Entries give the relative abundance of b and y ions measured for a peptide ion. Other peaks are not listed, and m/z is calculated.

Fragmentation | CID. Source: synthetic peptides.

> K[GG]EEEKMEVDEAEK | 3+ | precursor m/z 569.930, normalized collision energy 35
276.155	3	y2
296.135	1	y5++
315.640	7	b4++
345.669	5	y6++
347.193	20	y3
372.188	16	b2
379.688	5	b5++
410.190	1	y7++
445.208	20	b6++
476.235	58	y4
501.230	32	b3
509.729	54	b7++
539.758	24	y9++
559.263	20	b8++
591.262	58	y5
604.279	33	y10++
616.777	32	b9++
630.273	24	b4
668.800	37	y11++
681.298	11	b10++
690.330	100	y6
716.817	12	b11++
733.322	25	y12++
758.368	37	b5
781.338	18	b12++
819.373	63	y7
889.408	5	b6
950.414	25	y8
1018.451	6	b7
1117.519	3	b8

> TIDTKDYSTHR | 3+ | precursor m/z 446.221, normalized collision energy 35
175.119	2	y1
215.139	10	b2
312.178	2	y2
330.166	1	b3
332.164	10	y5++
389.678	1	y6++
413.226	4	y3
431.214	6	b4
453.725	2	y7++
500.258	2	y4
504.249	14	y8++
561.762	100	y9++
581.772	2	b10++
618.304	5	y10++
674.336	4	b6
778.348	1	y6

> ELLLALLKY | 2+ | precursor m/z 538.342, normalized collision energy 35
182.081	61	y1
243.134	12	b2
310.176	36	y2
356.218	10	b3
417.278	3	y7++
423.260	55	y3
447.805	68	b8++
469.302	7	b4
473.820	1	y8++
607.381	42	y5
653.423	22	b6
720.465	16	y6
766.507	72	b7
833.549	14	y7
894.602	100	b8

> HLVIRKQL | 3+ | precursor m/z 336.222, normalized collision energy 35
132.102	30	y1
251.150	30	b2
310.206	15	b5++
350.219	10	b3
374.253	45	b6++
378.758	35	y6++
435.300	65	y7++
438.282	100	b7++

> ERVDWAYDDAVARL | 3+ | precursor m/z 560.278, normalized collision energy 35
229.658	2	y4++
265.176	1	y5++
288.203	6	y2
322.690	1	y6++
359.240	40	y3
379.185	8	b6++
380.203	4	y7++
458.309	34	y4
460.717	25	b7++
461.735	16	y8++
497.254	2	y9++
500.246	2	b4
518.230	14	b8++
529.346	14	y5
575.744	14	b9++
590.293	2	y10++
611.262	50	b10++
644.373	10	y6
647.807	6	y11++
660.796	45	b11++
686.326	4	b5
696.315	14	b12++
697.341	6	y12++
757.363	15	b6
759.400	16	y7
774.365	100	b13++
775.392	38	y13++
920.426	5	b7
922.463	4	y8
1035.453	2	b8
1221.517	2	b10

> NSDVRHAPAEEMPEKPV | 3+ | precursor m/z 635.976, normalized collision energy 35
215.139	18	y2
285.168	2	y5++
343.234	2	y3
355.172	19	b6++
390.691	10	b7++
439.217	5	b8++
472.277	2	y4
474.736	7	b9++
539.257	17	b10++
563.776	25	y10++
569.329	33	y5
572.279	9	b5
599.295	8	y11++
603.779	57	b11++
667.824	2	y12++
669.299	48	b12++
700.370	9	y6
709.338	8	b6
717.825	3	b13++
745.875	2	y13++
780.375	30	b7
782.346	30	b14++
795.409	10	y14++
829.412	8	y7
846.394	100	b15++
852.922	6	y15++
894.920	1	b16++
896.438	4	y16++
948.465	1	b9
958.455	6	y8
1029.492	2	y9
1077.507	2	b10
1126.545	6	y10
1206.550	2	b11
1337.590	9	b12

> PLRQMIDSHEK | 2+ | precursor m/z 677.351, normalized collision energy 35
276.155	5	y2
367.245	3	b3
413.214	3	y3
495.304	2	b4
500.246	62	y4
539.777	24	b9++
572.282	3	y9++
604.298	80	b10++
615.273	9	y5
626.344	4	b5
628.824	3	y10++
728.357	2	y6
739.428	12	b6
854.455	100	b7
859.398	2	y7
941.487	10	b8
987.456	3	y8
1078.546	15	b9
1207.589	4	b10

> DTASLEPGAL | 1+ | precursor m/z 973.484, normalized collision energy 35
357.213	25	y4
486.256	8	y5
488.235	2	b5
599.340	30	y6
617.278	57	b6
686.372	2	y7
714.330	3	b7
757.409	2	y8
771.352	10	b8
842.389	100	b9
858.457	7	y9

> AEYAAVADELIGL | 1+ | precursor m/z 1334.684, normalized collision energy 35
605.293	3	b6
676.330	2	b7
730.398	2	y7
791.357	4	b8
829.467	1	y8
900.504	1	y9
920.400	12	b9
1033.484	61	b10
1146.568	100	b11
1203.589	40	b12

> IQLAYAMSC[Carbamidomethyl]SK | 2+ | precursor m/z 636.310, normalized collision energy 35
234.145	2	y2
242.150	37	b2
355.234	22	b3
394.175	9	y3
426.271	15	b4
459.196	2	y8++
481.208	23	y4
515.738	2	y9++
579.768	6	y10++
589.334	13	b5
612.248	23	y5
660.372	8	b6
683.285	35	y6
791.412	14	b7
846.348	47	y7
878.444	4	b8
917.386	50	y8
1030.470	100	y9
1038.475	2	b9
1125.507	2	b10